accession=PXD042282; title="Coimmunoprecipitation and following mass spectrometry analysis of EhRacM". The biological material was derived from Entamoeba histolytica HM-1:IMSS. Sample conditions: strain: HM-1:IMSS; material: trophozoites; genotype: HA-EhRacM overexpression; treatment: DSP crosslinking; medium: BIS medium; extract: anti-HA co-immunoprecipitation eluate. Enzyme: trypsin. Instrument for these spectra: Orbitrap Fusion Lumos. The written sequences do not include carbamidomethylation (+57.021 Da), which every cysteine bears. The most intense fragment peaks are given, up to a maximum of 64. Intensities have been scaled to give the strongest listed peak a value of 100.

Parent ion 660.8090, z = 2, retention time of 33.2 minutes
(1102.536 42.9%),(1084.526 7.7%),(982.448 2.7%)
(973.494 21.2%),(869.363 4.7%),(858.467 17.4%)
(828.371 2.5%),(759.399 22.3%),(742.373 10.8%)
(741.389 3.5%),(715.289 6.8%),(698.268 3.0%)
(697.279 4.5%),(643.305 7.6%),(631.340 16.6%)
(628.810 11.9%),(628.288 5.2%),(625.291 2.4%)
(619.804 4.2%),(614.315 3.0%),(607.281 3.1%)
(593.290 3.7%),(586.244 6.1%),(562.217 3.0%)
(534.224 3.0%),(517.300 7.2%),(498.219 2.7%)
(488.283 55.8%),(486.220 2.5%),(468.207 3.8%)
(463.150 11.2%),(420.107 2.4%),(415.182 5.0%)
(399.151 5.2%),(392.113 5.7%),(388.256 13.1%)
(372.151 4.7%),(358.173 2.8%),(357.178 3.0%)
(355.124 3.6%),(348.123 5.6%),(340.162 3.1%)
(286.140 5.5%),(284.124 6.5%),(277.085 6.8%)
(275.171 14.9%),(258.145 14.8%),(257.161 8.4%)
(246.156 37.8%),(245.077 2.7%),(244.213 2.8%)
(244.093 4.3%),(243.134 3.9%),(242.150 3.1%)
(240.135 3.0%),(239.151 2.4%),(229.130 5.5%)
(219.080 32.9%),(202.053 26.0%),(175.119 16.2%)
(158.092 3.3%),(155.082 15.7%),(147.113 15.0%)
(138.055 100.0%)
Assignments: 147.113 is y1, 155.082 is b2-CH4SO, 219.080 is b2, 257.161 is y2-H2O, 258.145 is y2-NH3, 275.171 is y2, 284.124 is b3-CH4SO, 348.123 is b3, 357.178 is internal NEI, 372.151 is internal QNE, 388.256 is y3, 392.113 is internal M[Oxidation]ED, 399.151 is b4-CH4SO, 463.150 is b4, 498.219 is b5-CH4SO, 517.300 is y4, 534.224 is a5, 562.217 is b5, 593.290 is y10-CH4SO^2, 614.315 is y5-NH3, 625.291 is y10^2, 628.810 is prec-CH4SO^2, 631.340 is y5, 741.389 is y6-H2O, 742.373 is y6-NH3, 759.399 is y6, 858.467 is y7, 869.363 is b8-CH4SO, 973.494 is y8, 982.448 is b9-CH4SO, 1084.526 is y9-H2O, 1102.536 is y9
Proposed peptide: AM[Oxidation]EDVQNEIQK
P(correct): 0.99
Explained intensity: 50%; Bond coverage: 10 of 10; Protein match: Calcium-regulated actin-bundling protein C-terminal domain-containing protein (EHI_189930, C4M711); Protein's organism: Entamoeba histolytica; Precursor neutral mass: 1319.603 Da